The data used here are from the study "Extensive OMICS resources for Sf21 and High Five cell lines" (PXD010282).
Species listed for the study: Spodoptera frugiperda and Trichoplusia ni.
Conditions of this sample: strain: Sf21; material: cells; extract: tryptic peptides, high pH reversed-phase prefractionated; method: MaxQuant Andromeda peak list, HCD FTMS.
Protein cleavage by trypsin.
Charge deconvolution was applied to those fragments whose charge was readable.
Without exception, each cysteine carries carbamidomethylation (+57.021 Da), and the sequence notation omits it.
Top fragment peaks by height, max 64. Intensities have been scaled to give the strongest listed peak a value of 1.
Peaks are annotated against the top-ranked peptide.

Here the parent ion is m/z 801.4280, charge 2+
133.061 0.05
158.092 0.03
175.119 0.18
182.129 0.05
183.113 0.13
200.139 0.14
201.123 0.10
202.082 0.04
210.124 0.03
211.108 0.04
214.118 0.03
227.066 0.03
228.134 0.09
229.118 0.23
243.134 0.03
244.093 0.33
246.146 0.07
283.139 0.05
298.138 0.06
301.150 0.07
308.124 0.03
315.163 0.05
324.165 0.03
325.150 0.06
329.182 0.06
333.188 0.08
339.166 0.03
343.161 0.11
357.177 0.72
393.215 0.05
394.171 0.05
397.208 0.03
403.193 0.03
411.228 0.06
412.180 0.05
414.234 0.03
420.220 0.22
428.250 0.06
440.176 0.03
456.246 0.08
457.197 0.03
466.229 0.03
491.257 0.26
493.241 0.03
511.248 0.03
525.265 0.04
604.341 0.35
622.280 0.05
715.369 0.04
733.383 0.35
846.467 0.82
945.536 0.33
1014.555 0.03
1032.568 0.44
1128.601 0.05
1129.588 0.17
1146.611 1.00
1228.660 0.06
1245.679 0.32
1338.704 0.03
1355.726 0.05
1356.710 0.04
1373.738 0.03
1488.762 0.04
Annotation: 1146.61 (y11), 846.47 (y8), 357.18 (b3), 1032.57 (y10), 733.38 (y7), 604.34 (y6), 244.09 (internal DQ), 945.54 (y9), 1245.68 (y12), 491.26 (y5), 229.12 (b2), 420.22 (y4), 175.12 (y1), 1129.59 (y11-NH3), 200.14 (internal QV-CO), 343.16 (internal DQV), 201.12 (a2), 228.13 (internal QV), 333.19 (y3), 456.25 (b4), 301.15 (internal VNS), 1228.66 (y12-NH3), 329.18 (a3), 428.25 (a4), 1355.73 (y13-H2O), 283.14 (internal VNS-H2O), 1128.60 (y11-H2O), 715.37 (y7-H2O), 211.11 (b2-H2O), 1356.71 (b13), 1488.76 (y14), 202.08 (internal NS), 214.12 (internal VN), 1014.56 (y10-H2O), 1373.74 (y13), 339.17 (b3-H2O), 414.23 (internal NSVL), 243.13 (internal LE), 403.19 (y4-NH3), 158.09 (y1-NH3)
Interpretation: IDQVNSVLELASSAR - 99%
Mods: none
Explained intensity: 87%
Bond coverage: 14 of 14
Protein match: COP9 signalosome complex subunit 2 (LOC118275954, A0A2H1W8R0)
Position in protein: 403-417
Protein's organism: Spodoptera frugiperda
Observed mass: 1600.841 Da